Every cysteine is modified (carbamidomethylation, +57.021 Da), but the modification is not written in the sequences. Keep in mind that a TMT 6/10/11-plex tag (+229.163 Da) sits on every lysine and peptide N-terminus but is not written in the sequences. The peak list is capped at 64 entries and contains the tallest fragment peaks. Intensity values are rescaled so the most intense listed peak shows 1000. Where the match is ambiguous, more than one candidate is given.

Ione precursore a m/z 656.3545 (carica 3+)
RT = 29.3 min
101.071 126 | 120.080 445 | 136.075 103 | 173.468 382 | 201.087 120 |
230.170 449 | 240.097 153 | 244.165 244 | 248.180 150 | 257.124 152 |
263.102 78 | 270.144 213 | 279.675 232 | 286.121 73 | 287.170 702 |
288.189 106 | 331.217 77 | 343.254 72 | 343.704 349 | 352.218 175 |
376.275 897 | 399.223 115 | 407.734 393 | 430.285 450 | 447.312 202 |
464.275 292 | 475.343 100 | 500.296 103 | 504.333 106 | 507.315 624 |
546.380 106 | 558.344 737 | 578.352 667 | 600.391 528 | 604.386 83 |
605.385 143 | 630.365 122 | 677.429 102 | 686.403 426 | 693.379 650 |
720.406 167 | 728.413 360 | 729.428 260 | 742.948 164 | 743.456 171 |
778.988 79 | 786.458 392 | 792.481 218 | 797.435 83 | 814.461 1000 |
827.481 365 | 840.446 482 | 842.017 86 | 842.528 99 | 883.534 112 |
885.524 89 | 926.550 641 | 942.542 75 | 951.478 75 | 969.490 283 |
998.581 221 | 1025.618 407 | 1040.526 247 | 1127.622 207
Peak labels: 376.275 y1; 507.315 y2; 578.352 y3; 693.379 y4; 840.446 y5; 969.490 y6; 1040.526 y7; 331.217 b1; 430.285 b2; 558.344 b3; 686.403 b4; 814.461 b5; 998.581 b7; 1127.622 b8; 951.478 y6-H2O; 797.435 b5-NH3; 201.087 int. AE; 257.124 int. QQ; 263.102 int. FD; 101.071 Imm-Q; 120.080 Imm-F; 230.170 tag ion
Peptide matches:
* TVQQQLAEFDAMK | strong, 90%
PTMs: only the fixed ones | Formula: C81[13C]8H145N19[15N]2O26S | Calculated monoisotopic mass: 1966.0599 Da | Share of listed intensity explained: 48% | Source protein: Kinesin-like protein (CTHT_0034320, G0S663) | Neutral mass: 1966.042 Da | Order taken from the database: none

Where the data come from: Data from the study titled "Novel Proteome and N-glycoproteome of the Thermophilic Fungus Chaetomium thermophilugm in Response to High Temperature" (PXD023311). This sample is of Thermochaetoides thermophila origin. The digestion used trypsin. Setup: Q Exactive Plus, HCD.